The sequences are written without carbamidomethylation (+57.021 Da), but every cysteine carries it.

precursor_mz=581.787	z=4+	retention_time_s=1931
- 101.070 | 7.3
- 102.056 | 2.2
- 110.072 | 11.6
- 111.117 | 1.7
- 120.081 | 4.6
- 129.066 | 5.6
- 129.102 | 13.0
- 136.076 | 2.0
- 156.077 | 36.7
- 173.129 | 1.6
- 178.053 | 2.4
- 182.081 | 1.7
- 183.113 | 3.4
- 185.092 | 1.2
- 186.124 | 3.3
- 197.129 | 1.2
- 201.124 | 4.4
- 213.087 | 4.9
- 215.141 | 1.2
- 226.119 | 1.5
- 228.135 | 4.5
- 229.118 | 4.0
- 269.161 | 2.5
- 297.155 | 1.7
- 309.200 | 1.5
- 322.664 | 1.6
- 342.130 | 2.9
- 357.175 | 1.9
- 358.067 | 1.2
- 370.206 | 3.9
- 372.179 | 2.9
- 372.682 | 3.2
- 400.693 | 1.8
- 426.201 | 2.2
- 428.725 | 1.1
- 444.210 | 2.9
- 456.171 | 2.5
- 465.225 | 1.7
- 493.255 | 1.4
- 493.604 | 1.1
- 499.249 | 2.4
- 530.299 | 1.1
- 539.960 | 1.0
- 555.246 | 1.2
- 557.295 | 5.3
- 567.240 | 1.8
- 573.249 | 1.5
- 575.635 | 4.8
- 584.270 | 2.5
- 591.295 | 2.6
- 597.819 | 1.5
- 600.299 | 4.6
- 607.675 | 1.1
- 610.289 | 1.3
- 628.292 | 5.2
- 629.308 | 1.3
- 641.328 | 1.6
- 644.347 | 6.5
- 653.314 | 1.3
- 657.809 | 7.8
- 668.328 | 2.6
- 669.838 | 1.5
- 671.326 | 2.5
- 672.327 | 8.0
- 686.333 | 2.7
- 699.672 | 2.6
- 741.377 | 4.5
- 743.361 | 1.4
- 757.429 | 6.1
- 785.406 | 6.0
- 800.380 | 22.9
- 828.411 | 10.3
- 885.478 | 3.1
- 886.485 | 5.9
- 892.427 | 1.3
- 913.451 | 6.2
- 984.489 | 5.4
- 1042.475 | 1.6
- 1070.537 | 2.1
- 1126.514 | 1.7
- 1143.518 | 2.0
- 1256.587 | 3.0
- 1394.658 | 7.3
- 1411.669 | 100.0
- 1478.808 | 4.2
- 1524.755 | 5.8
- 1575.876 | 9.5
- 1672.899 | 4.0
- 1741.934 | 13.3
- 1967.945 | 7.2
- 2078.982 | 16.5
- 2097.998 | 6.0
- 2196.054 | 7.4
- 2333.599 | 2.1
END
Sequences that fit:
1. GAVEGKEELPDENKSLEETLH | 0.99
Modifications: none
Chemical formula: C98H158N26O39
Theoretical neutral mass: 2323.1179 Da
Intensity explained: 68%
Precursor neutral mass: 2323.119 Da
Order not shown by the fragments: G1-A2, G5-E7, N13-K14
Fragment matches:
101.070,a2
102.056,imm(E)
110.072,imm(H)
129.066,b2
156.077,y1
173.129,internal-SL-CO
183.113,internal-SL-H2O
185.092,internal-PD-CO
186.124,internal-GK
197.129,internal-TL-H2O
201.124,internal-SL
213.087,internal-PD
215.141,internal-TL
228.135,b3
229.118,internal-VE
269.161,y2
342.130,internal-PDE
357.175,b4
370.206,y3
372.179,internal-EEL
400.693,b8++
444.210,internal-EGKE
456.171,internal-PDEN
499.249,y4
584.270,internal-PDENK
591.295,y10-H2O++
600.299,y10++
610.289,y5-H2O
628.292,y5
657.809,y11++
671.326,b7
699.672,y18+++
741.377,y6
800.380,b8
828.411,y7
913.451,b9
984.489,y17++
1070.537,y9
1394.658,y12-NH3
1411.669,y12
1524.755,y13
1967.945,y17
2078.982,y18-H2O
2196.054,y19

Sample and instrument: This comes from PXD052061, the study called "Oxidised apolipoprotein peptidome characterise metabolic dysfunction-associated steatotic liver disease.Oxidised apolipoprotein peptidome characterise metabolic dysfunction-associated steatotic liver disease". The sample was sourced from Homo sapiens. Experimental condition: material: serum. No protease was used to prepare these peptides. MS instrument: Q Exactive.